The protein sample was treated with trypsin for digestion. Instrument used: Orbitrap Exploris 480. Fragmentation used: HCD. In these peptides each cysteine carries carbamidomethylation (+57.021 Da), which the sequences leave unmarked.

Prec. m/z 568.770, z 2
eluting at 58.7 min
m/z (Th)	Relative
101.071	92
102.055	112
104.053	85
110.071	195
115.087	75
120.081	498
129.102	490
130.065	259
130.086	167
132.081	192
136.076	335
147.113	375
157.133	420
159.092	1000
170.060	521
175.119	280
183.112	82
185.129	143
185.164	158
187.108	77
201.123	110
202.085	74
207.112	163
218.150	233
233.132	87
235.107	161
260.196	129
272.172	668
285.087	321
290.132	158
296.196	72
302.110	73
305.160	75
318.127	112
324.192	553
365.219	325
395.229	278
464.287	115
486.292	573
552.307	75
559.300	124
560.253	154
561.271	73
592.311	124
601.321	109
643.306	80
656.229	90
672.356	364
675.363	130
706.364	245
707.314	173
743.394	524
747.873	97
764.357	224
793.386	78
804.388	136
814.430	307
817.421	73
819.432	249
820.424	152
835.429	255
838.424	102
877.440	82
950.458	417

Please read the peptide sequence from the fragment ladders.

Precursor m/z = 568.770, charge = 2+, neutral mass = 1135.525 Da.

y series read C-terminus first; origin at water plus a proton (19.018):
y1 147.113: +128.095 = K
y2 218.150: +71.037 = A
y3 365.219: +147.069 = F
y4 464.287: +99.068 = V
y(n) 835.429: +371.142 = a gap (residues unknown)
y(n) 950.458: +115.029 = D
The whole peptide (MH+) lies 186.07 above the last y ion, matching W

The steps fix WD[371.142 Da]VFAK, where a mass stands for residues that they leave open.

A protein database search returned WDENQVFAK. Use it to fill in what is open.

- ENQ: calculated 371.144, observed 371.142
The peptide's calculated mass is 1135.530 Da.

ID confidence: 99%
Labelled peaks:
| m/z | ion |
|---|---|
| 101.071 | imm Q |
| 102.055 | imm E |
| 120.081 | imm F |
| 129.102 | y1-H2O |
| 130.086 | y1-NH3 |
| 147.113 | y1 |
| 159.092 | imm W |
| 201.123 | y2-NH3 |
| 218.150 | y2 |
| 302.110 | b2 |
| 365.219 | y3 |
| 464.287 | y4 |
| 560.253 | precursor-NH3++ |
| 656.229 | b5-NH3 |
| 817.421 | y7-H2O |
| 835.429 | y7 |
| 950.458 | y8 |